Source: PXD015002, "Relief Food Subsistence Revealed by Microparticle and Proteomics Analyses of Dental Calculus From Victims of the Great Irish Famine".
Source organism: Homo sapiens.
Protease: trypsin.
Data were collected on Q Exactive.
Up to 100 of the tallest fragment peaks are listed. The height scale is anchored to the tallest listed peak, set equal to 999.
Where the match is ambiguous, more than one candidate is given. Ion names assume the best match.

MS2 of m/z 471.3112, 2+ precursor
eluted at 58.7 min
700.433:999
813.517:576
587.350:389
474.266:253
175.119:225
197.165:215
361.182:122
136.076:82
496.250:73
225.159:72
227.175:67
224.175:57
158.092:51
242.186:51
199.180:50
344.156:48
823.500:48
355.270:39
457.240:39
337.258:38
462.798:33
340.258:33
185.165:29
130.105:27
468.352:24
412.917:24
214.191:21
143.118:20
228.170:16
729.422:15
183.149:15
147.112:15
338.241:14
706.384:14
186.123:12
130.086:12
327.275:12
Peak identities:
175.119 → y(1) +R
474.266 → y(4) +EGI
587.350 → y(5) +I
700.433 → y(6) +I
813.517 → y(7) +L
242.186 → b(2) +KL
355.270 → b(3) +I
468.352 → b(4) +I
158.092 → y(1)-NH3
457.240 → y(4)-NH3
224.175 → b(2)-H2O
225.159 → b(2)-NH3
337.258 → b(3)-H2O
338.241 → b(3)-NH3
214.191 → a(2)
327.275 → a(3)
462.798 → p-NH3^2
199.180 → internal LI-CO
227.175 → internal LI
340.258 → internal LII
Top candidate: KLIIEGIR (prob. 0.50) or KLLIEGLR (prob. 0.50)
Measured neutral mass: 940.608 Da